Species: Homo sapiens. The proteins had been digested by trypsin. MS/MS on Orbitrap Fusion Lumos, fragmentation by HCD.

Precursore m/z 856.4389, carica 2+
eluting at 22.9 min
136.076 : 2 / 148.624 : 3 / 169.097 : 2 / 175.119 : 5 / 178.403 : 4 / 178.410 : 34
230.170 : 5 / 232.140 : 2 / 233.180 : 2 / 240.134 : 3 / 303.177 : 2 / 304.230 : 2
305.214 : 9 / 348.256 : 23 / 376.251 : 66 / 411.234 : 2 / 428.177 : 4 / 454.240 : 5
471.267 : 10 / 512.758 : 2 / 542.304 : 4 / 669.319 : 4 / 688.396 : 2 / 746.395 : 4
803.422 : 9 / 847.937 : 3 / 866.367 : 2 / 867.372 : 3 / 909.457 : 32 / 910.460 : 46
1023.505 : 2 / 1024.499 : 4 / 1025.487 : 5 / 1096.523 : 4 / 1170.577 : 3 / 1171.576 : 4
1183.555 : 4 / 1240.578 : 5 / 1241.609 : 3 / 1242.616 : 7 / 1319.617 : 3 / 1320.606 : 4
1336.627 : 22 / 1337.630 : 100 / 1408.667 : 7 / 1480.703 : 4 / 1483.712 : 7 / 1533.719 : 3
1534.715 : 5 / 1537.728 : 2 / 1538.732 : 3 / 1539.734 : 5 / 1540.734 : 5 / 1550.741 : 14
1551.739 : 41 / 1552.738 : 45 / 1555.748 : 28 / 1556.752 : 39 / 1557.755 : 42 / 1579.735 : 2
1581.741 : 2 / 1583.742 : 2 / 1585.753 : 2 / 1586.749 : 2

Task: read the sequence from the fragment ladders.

In neutral form, the 2+ precursor at m/z 856.4389 has a mass of 1710.863 Da.

y series read C-terminus first; origin at water plus a proton (19.018):
y1 175.119: +156.101 = R
y2 232.140: +57.021 = G
y3 303.177: +71.037 = A
y5 471.267: +168.090 = tentatively A + P, order unknown
y6 542.304: +71.037 = A
y8 746.395: +204.091 = tentatively F + G, order unknown
y9 909.457: +163.062 = Y
y? 1336.627: +427.170 = a gap of unknown composition
Step from the last y ion to MH+: 375.24 = A with the terminal +304.21

Reading the b ions from the N-terminus, with a proton (1.007) as the start:
b1 376.251: +375.244 = A with the terminal +304.21
b? 688.396: +312.145 = a gap of unknown composition
b? 803.422: +115.026 = D
b? 1023.505: +220.083 = tentatively G + Y, order unknown
b? 1170.577: +147.072 = F
b? 1241.609: +71.032 = A

The complement of y 746.395 lies 57.02 from b 1023.505: G

Result: (tmtpro)-A[312.145]DYGFA[168.090]AGR, incomplete where a mass is shown.

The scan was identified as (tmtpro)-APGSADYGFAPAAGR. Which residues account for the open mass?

PGSA accounts for the 312.145 gap (calc. 312.143).
PA accounts for the 168.090 gap (calc. 168.090).
Peptide mass: 1710.865 Da (calculated).

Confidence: very strong
Ion assignments:
m/z 136.076: imm Y
m/z 175.119: y1
m/z 232.140: y2
m/z 240.134: internal APA
m/z 303.177: y3
m/z 305.214: cleaved tag
m/z 348.256: a1
m/z 376.251: b1
m/z 428.177: internal PGSAD
m/z 454.240: y5-NH3
m/z 471.267: y5
m/z 542.304: y6
m/z 688.396: b5
m/z 746.395: y8
m/z 803.422: b6
m/z 909.457: y9
m/z 1023.505: b8
m/z 1170.577: b9
m/z 1241.609: b10
m/z 1336.627: y14